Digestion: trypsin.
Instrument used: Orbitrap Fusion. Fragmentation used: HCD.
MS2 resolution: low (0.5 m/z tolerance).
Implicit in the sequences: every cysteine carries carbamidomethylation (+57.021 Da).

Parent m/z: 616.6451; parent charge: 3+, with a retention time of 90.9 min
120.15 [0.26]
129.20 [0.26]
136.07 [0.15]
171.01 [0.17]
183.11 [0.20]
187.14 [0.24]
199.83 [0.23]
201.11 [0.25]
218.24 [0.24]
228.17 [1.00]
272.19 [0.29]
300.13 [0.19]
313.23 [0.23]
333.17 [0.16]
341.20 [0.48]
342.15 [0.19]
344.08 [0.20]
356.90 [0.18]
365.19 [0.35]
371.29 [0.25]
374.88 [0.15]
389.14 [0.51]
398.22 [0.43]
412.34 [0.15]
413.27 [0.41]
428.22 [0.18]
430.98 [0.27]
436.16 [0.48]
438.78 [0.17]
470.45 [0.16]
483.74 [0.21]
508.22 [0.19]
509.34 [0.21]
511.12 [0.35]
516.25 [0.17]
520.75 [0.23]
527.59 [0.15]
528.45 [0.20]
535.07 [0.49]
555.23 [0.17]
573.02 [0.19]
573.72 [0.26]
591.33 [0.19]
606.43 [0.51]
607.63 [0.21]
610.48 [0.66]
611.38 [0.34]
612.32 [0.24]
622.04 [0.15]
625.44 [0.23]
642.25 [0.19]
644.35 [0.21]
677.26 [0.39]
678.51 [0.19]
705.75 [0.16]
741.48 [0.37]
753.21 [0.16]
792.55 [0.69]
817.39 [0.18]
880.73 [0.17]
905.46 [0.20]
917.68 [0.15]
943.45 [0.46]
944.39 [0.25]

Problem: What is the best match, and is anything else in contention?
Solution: VPDAQVMSDLDAAVAFAK [99%]

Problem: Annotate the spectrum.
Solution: {"218.24": "y2", "365.19": "y3", "436.16": "y4", "535.07": "y5", "606.43": "y6", "677.26": "y7", "792.55": "y8", "905.46": "y9", "741.48": "b7", "943.45": "b9", "622.04": "b12^2+", "129.20": "y1-H2O", "201.11": "y2-NH3", "511.12": "y10^2+ or b5", "120.15": "F immonium", "944.39": "b9 isotope"}